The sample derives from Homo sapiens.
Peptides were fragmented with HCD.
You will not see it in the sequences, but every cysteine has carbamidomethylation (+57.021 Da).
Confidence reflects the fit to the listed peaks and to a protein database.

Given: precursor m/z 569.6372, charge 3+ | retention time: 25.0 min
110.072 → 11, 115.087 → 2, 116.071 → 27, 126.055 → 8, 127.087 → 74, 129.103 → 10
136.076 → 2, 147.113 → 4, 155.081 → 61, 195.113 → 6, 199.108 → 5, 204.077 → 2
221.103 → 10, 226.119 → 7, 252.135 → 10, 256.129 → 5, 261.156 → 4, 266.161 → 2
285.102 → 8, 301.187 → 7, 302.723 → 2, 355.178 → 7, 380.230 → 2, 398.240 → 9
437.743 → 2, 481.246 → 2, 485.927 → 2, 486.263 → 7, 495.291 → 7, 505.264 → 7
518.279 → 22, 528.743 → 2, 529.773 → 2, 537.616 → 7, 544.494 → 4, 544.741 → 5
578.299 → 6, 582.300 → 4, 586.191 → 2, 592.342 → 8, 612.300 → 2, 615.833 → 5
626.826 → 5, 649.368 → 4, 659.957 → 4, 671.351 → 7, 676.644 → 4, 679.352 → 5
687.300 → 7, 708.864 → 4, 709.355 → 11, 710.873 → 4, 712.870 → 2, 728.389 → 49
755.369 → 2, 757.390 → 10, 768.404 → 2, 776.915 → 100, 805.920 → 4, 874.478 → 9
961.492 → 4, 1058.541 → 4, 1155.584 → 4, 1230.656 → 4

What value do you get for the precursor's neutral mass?
The calculation (m/z − 1.00728) × 3 returns 1705.890 Da.

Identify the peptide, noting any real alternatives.
GPPPQGGNKPQGPPPPGK
Estimated confidence: very high

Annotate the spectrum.
y1	147.113
y3	301.187
y4	398.240
y5	495.291
y6	592.342
y7	649.368
y9	874.478
y9 2+	437.743
y13	1230.656
y13 2+	615.833
y15 2+	728.389
y15 3+	485.927
y16 2+	776.915
y16 3+	518.279
b2	155.081
b3	252.135
b11	1058.541
b11 2+	529.773
y1-H2O	129.103
y4-H2O	380.230
y14-NH3 2+	671.351
y16-NH3 2+	768.404
a2	127.087
internal-PP	195.113
internal-PQ	226.119
internal-PQGGNK	582.300